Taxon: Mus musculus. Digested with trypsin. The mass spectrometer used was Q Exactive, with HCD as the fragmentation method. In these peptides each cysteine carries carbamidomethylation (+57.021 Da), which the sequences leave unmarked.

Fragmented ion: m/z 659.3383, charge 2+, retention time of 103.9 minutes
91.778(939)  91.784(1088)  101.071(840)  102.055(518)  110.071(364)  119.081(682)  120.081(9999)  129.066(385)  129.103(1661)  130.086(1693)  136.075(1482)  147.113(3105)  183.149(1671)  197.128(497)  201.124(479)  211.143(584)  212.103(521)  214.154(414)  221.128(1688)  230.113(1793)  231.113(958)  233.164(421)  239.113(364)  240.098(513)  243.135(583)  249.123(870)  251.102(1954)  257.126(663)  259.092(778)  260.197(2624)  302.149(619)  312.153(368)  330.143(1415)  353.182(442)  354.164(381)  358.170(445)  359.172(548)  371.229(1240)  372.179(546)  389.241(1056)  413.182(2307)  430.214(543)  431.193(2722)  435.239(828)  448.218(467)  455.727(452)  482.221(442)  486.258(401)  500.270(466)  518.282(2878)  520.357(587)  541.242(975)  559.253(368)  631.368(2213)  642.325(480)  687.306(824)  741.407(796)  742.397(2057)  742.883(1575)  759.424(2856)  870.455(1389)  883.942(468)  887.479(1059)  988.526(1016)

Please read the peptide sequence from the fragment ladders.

Precursor record: m/z 659.3383 | charge 2+ | neutral mass 1316.662 Da.

y series | from C-terminus | start H2O + H+ (19.018):
y1 147.113: +128.095 = K
y2 260.197: +113.084 = L/I
y3 389.241: +129.044 = E
y4 518.282: +129.041 = E
y5 631.368: +113.086 = L/I
y6 759.424: +128.056 = Q
y7 887.479: +128.055 = Q
y8 988.526: +101.047 = T
How far from the last y ion to MH+? 329.14 = a stretch of undetermined residues

b ions: N-terminus first, starting mass one proton (1.007):
b 330.143: +329.136 = a stretch of undetermined residues
b 431.193: +101.050 = T
b 559.253: +128.060 = Q
b 687.306: +128.053 = Q

Combined: [329.136]TQQLEELK. These steps give only the mass of each gap. L = Leu or Ile.

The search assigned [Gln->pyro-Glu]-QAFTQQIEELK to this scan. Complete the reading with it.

The gap of 329.136 is [Gln->pyro-Glu]-QAF, calculated 329.138.
Calculated mass 1316.661 Da; observed 1316.662 Da.

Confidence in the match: almost certain, 99%
Peak labels:
101.071 → immonium Q
102.055 → immonium E
120.081 → immonium F
129.103 → y1-H2O
130.086 → y1-NH3
147.113 → y1
212.103 → int TQ-H2O
221.128 → int FT-CO
230.113 → int TQ
231.113 → int FT-H2O
243.135 → int IE
249.123 → int FT
257.126 → int QQ
259.092 → int EE
260.197 → y2
302.149 → a3
330.143 → b3
354.164 → int IEE-H2O
358.170 → int TQQ
371.229 → y3-H2O
372.179 → int IEE
389.241 → y3
413.182 → b4-H2O
431.193 → b4
435.239 → y7-H2O++
448.218 → int AFTQ
486.258 → y8-NH3++
500.270 → y4-H2O
518.282 → y4
541.242 → b5-H2O
559.253 → b5
631.368 → y5
687.306 → b6
741.407 → y6-H2O
742.397 → y6-NH3
759.424 → y6
870.455 → y7-NH3
887.479 → y7
988.526 → y8